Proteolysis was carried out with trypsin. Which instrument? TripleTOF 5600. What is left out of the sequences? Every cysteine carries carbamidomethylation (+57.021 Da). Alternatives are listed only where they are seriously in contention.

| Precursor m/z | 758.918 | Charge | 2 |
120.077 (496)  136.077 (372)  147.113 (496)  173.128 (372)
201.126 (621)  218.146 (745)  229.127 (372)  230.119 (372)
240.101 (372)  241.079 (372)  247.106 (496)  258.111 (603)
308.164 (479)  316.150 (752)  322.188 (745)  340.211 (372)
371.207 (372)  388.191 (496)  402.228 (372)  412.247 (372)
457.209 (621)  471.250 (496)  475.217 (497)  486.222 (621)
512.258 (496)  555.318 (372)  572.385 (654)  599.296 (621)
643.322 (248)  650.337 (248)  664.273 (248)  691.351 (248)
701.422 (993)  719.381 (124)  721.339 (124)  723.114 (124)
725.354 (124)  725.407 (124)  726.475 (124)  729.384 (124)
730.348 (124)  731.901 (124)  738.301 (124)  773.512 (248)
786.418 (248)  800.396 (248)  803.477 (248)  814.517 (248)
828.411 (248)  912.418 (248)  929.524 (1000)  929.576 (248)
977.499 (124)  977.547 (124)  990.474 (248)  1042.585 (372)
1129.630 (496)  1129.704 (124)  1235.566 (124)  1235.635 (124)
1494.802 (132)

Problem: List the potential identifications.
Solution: (pyro)-QYLSLDIEQLLAK
Confidence: 0.99

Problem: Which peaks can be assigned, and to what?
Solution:
- y1 +K, 147.11
- y2 +A, 218.15
- y5 +QLL, 572.39
- y6 +E, 701.42
- y7 +I, 814.52
- y8 +D, 929.52
- y10 +SL, 1129.63
- b3 +(pyro)-QYL, 388.19
- b4 +S, 475.22
- y2-17, 201.13
- b4-18, 457.21
- a2, 247.11
- internal SLD, 316.15
- internal LDIE, 471.25
- internal DIEQ, 486.22
- imm(Y), 136.08

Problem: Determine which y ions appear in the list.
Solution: y1, y2, y5, y6, y7, y8 and y10.

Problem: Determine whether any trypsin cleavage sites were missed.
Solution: None.

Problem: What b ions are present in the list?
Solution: b3 and b4.